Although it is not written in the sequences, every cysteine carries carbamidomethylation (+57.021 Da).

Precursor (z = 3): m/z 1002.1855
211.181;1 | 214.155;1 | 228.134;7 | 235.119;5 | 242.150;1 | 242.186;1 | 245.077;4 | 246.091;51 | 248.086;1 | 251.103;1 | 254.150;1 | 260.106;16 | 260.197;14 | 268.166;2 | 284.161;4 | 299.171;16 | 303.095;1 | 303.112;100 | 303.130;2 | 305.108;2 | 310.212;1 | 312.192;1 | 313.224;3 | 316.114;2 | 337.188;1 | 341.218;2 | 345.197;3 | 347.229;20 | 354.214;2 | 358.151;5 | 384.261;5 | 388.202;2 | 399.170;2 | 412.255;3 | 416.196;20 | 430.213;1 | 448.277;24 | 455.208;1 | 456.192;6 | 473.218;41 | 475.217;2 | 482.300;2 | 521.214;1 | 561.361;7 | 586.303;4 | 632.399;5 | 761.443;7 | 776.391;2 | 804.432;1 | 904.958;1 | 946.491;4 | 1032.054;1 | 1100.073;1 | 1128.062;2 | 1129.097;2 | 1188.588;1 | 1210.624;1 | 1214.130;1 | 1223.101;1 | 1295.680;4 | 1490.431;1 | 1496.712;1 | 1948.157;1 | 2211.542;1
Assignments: 228.134 -> internal-GLG, 235.119 -> internal-PH, 242.150 -> internal-AGL, 242.186 -> y2-H2O, 245.077 -> internal-DE, 246.091 -> b2, 260.197 -> y2, 299.171 -> internal-AGLG, 303.112 -> b3, 316.114 -> internal-DEA, 341.218 -> internal-GLGL, 347.229 -> y3, 358.151 -> internal-YGH, 388.202 -> a4, 416.196 -> b4, 448.277 -> y4, 455.208 -> b5-H2O, 473.218 -> b5, 521.214 -> internal-YGHY, 561.361 -> y5, 586.303 -> b6, 632.399 -> y6, 761.443 -> y7, 1100.073 -> y19++
Candidates, best first:
- [Carbamyl]-MAGLGLYGHYVRPHVGTYLDEAITSIK (40%)

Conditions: Cleavage enzyme: trypsin. Acquisition details: instrument Q Exactive, fragmentation HCD.